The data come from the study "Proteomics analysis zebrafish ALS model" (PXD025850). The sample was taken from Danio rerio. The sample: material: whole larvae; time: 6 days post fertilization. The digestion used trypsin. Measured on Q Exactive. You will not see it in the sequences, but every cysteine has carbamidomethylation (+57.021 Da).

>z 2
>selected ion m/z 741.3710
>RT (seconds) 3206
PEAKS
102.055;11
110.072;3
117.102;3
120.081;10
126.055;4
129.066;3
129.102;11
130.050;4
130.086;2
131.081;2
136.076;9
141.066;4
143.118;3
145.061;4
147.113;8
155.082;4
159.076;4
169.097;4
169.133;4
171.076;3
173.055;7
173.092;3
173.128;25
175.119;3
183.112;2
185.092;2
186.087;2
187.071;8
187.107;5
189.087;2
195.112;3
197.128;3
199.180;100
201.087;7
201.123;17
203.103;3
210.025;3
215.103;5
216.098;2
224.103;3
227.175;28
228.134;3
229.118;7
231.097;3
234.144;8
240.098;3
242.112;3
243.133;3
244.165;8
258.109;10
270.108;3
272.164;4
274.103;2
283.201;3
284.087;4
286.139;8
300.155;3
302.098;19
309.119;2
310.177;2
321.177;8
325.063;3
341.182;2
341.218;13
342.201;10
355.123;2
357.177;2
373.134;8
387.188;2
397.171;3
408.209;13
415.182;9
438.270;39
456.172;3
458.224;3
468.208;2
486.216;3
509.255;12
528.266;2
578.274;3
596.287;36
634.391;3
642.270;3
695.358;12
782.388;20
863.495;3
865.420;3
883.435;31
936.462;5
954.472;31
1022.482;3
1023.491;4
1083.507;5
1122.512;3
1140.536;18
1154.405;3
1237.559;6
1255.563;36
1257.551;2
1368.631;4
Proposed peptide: LLDGEATSVSTSSSK
Certainty: 0.99
Mods: none
Formula: C60H104N16O27
Monoisotopic mass: 1480.7257 Da
Precursor error: +1.2 ppm
Intensity explained: 67%
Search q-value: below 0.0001
Source protein: Keratin 17 (krt17, Q1LXJ1)
Location: 376-390
Measured neutral mass: 1480.727 Da
Interpreted peaks:
  102.06 immonium E
  129.10 y1-18
  130.09 y1-17
  145.06 int. DG-28
  147.11 y1
  155.08 int. AT-18
  159.08 int. GE-28
  169.10 int. SV-18
  171.08 int. TS-18
  173.06 int. DG
  173.09 int. AT
  187.07 int. GE
  187.11 int. SV
  189.09 int. TS
  199.18 a2
  201.09 int. EA
  227.18 b2
  229.12 int. LD
  234.14 y2
  240.10 int. GEA-18
  258.11 int. GEA
  284.09 int. DGE-18
  286.14 int. LDG
  302.10 int. DGE
  321.18 y3
  342.20 b3
  373.13 int. DGEA
  408.21 y4
  415.18 int. LDGE
  509.26 y5
  528.27 b5
  578.27 y6-18
  596.29 y6
  695.36 y7
  782.39 y8
  865.42 y9-18
  883.44 y9
  936.46 y10-18
  954.47 y10
  1083.51 y11
  1140.54 y12
  1237.56 y13-18
  1255.56 y13
Another precursor seems to contribute: TVAEGQEGAEGTTEGTAPVPPPK, 3+, precursor 741.70. Ions: b2 201.12, y2 244.17, y3 341.22, y4 438.27, b5 458.22, y6 634.39, y9 863.50